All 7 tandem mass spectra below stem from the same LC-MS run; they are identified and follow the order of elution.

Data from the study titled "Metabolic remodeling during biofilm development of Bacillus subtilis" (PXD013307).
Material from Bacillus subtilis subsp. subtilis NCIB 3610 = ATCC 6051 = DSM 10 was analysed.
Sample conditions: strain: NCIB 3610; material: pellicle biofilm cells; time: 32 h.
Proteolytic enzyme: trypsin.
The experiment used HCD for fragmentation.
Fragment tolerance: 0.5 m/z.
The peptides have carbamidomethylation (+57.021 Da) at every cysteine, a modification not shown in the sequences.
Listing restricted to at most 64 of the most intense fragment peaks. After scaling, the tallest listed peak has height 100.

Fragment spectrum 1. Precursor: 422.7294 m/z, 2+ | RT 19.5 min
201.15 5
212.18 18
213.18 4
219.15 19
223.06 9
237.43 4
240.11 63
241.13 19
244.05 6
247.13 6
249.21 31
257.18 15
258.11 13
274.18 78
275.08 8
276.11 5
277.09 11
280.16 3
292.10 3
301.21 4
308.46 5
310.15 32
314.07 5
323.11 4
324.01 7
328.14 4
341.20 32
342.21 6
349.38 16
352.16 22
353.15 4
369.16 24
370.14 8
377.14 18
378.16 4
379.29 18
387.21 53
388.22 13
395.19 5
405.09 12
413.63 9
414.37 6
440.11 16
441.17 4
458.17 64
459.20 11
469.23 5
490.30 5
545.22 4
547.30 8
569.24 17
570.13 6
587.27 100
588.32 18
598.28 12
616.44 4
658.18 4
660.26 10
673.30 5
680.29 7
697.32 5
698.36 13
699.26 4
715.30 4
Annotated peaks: 274.18 y2, 387.21 y3, 587.27 y5, 715.30 y6, 258.11 b2, 257.18 y2-17, 697.32 y6-18, 698.36 y6-17, 240.11 b2-18, 369.16 b3-18, 440.11 b4-18, 458.17 b4 or y4, 413.63 precursor-18(2+), 388.22 y3 iso1, 588.32 y5 iso1, 699.26 y6-17 iso1
Ranking: {"EQEAIVR": 0.99}

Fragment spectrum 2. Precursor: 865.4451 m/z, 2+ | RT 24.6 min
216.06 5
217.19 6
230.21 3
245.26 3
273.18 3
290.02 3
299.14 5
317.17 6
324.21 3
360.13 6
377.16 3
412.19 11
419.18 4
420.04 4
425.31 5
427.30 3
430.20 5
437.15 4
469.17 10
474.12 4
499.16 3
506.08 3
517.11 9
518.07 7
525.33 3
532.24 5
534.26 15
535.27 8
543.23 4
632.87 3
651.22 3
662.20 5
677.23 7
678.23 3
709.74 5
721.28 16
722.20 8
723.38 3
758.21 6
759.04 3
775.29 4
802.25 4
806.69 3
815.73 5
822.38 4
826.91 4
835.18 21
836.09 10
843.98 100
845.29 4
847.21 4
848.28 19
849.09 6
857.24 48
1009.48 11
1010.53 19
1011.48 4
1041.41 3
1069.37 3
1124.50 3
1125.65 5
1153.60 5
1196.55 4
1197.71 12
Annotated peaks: 290.02 y2, 437.15 y3, 534.26 y4, 662.20 y5, 775.29 y6, 1009.48 y8, 1124.50 y9, 469.17 b4, 721.28 b6, 1196.55 b10, 419.18 y3-18, 517.11 y4-17, 857.24 precursor-17(2+), 722.20 b6 iso1
Ranking: {"TPNRHDYALKPFDR": 0.99}

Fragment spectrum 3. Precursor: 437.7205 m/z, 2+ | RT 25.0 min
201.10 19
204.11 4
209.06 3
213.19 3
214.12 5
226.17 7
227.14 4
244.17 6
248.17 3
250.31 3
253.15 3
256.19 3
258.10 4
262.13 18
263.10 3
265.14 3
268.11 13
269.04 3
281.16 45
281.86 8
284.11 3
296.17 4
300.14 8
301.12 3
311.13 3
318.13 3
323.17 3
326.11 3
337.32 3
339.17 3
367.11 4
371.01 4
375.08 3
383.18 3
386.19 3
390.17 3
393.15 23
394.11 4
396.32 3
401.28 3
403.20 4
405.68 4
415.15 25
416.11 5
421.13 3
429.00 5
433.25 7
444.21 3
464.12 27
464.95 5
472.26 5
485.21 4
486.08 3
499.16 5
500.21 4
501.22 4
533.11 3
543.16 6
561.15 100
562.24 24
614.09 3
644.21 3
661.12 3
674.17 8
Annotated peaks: 262.13 y2, 393.15 y3, 464.12 y4, 561.15 y5, 281.16 y5(2+), 674.17 y6, 201.10 b2, 296.17 b3-18, 394.11 y3 iso1, 464.95 y4 iso1, 562.24 y5 iso1
Ranking: {"EAIPAMDK": 0.95}

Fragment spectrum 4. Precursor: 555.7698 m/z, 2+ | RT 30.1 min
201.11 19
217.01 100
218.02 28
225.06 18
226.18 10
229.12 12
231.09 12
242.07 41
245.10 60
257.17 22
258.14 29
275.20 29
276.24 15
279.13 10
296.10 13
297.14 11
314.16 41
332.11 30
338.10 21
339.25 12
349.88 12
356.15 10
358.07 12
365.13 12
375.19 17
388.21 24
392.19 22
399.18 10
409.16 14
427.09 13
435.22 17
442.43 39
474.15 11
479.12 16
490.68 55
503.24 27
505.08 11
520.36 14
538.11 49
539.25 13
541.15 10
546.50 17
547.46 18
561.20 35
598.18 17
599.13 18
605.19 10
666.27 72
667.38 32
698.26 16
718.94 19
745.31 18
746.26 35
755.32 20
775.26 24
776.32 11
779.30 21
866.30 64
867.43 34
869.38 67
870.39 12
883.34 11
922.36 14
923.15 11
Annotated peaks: 275.20 y2, 388.21 y3, 503.24 y4, 666.27 y5, 779.30 y6, 866.30 y7, 245.10 b2, 332.11 b3, 257.17 y2-18, 258.14 y2-17, 314.16 b3-18, 427.09 b4-18, 217.01 a2, 667.38 y5 iso1, 867.43 y7 iso1
Ranking: {"DESIYDIQK": 0.99}

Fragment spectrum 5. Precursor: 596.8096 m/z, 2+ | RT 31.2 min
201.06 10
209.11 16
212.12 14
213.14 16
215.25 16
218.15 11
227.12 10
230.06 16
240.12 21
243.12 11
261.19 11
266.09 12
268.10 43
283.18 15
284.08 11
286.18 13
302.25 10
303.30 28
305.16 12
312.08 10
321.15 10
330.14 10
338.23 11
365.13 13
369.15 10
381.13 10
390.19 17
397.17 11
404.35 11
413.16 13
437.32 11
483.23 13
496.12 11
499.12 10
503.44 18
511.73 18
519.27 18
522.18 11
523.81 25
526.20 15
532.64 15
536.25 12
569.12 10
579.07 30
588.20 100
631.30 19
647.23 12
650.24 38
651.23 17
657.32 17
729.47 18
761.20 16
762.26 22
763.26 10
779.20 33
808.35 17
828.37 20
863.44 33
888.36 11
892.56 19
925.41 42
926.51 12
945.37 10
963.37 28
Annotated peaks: 338.23 y2, 437.32 y3, 536.25 y4, 828.37 y6, 925.41 y7, 268.10 b2, 365.13 b3, 657.32 b5, 321.15 y2-17, 240.12 a2, 588.20 precursor-18(2+), 926.51 y7 iso1
Ranking: {"(-17.03)-QRPYEVVYR": 0.99}

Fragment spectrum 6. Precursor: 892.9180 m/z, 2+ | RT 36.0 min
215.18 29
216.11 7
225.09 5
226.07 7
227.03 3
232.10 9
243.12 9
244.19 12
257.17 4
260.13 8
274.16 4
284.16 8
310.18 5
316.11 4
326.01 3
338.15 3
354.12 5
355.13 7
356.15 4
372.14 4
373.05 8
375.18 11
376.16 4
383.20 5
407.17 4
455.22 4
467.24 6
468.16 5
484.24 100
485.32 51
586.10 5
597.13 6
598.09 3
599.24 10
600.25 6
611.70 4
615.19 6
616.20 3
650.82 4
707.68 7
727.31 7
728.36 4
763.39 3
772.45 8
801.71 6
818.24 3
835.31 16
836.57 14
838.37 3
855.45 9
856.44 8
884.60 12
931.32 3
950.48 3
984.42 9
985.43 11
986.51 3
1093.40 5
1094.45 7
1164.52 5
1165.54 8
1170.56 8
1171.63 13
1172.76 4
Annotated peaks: 310.18 y2, 835.31 y8, 1093.40 y11, 1164.52 y12, 215.18 b2, 375.18 b3, 836.57 b8, 950.48 b9, 376.16 b3 iso1
Ranking: {"TICVFAGSNPGGNEAYK": 0.90}

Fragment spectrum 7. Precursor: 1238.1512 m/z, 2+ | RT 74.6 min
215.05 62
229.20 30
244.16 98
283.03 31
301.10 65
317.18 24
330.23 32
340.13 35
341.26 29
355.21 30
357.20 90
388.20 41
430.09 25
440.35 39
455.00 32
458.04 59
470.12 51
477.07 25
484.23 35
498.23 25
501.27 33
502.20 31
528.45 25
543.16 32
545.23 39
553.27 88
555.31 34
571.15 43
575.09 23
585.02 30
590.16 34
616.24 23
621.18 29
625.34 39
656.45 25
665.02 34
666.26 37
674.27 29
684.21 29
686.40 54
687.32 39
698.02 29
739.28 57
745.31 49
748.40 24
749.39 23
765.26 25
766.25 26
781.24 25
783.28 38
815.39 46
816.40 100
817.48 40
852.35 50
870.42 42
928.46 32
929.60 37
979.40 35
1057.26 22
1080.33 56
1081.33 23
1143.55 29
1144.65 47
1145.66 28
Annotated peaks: 317.18 y3, 545.23 y5, 674.27 y6, 745.31 y7, 816.40 y8, 979.40 y9, 590.16 y11(2+), 215.05 b2, 330.23 b3, 458.04 b4, 571.15 b5, 684.21 b6, 870.42 b8, 553.27 b5-18, 666.26 b6-18, 781.24 b7-18, 852.35 b8-18, 430.09 y4 or a4, 656.45 a6 or y6-18, 1080.33 y10 or b10, 817.48 y8 iso1
Ranking: {"TIDQLLDAPLESVTYAAEDLGIK": 0.99}